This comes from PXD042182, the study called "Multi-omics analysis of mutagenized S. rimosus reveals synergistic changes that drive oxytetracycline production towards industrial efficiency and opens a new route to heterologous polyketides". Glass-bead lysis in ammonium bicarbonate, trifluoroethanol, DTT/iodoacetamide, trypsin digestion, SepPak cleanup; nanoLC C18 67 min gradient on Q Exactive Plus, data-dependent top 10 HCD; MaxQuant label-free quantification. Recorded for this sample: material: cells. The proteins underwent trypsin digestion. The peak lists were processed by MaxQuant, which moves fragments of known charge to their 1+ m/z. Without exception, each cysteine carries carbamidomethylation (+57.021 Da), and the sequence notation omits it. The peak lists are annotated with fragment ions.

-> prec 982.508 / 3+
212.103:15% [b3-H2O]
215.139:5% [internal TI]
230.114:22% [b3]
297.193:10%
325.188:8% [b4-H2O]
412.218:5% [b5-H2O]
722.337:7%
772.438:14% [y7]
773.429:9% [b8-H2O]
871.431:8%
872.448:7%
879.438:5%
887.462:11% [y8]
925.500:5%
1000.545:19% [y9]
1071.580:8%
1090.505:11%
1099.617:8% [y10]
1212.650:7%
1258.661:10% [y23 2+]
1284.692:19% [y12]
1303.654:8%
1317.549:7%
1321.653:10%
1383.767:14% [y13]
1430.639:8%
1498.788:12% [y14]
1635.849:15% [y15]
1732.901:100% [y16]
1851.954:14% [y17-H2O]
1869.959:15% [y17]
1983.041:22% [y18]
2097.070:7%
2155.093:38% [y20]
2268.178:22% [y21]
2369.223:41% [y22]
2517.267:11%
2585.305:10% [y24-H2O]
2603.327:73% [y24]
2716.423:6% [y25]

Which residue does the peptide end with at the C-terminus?
R, arginine.

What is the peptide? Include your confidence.
GATISFTLGDIHPHDVGQVLDEQGIAVR (prob. 99%)

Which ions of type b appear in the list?
b3.